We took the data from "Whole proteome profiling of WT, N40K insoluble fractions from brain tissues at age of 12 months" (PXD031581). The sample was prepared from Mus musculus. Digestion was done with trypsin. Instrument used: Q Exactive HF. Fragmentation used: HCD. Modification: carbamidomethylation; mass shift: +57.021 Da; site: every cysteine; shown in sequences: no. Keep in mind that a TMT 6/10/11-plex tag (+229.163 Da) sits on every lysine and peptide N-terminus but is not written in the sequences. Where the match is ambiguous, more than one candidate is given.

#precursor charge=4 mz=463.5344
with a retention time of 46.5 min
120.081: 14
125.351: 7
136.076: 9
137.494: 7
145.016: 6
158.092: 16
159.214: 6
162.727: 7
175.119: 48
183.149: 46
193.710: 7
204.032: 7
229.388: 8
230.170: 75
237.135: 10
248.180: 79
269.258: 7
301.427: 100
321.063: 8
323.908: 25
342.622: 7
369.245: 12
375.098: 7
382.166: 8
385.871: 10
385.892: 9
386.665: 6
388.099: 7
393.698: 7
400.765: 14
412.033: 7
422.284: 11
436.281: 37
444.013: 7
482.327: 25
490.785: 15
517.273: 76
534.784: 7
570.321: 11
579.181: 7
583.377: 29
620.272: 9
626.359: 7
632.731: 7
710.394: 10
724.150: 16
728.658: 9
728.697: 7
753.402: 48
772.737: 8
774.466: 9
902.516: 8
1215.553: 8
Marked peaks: 175.119 = y1 | 517.273 = y5 | 490.785 = y9²⁺ | 626.359 = y12²⁺ | 400.765 = b5²⁺ | 436.281 = b6²⁺ | 158.092 = y1-NH3 | 753.402 = y7-NH3 | 482.327 = b2-NH3 | 583.377 = b3-NH3 | 230.170 = whole tag
Suggested sequence: RLTISAPLPRPTSGR
Estimated probability: 90%
Mods: only the fixed ones
Formula: C78[13C]4H144N25[15N]O22
Calculated mass: 1850.1053 Da
Mass error: +1.7 ppm
Matched intensity: 41%
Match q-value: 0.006
Precursor neutral mass: 1850.108 Da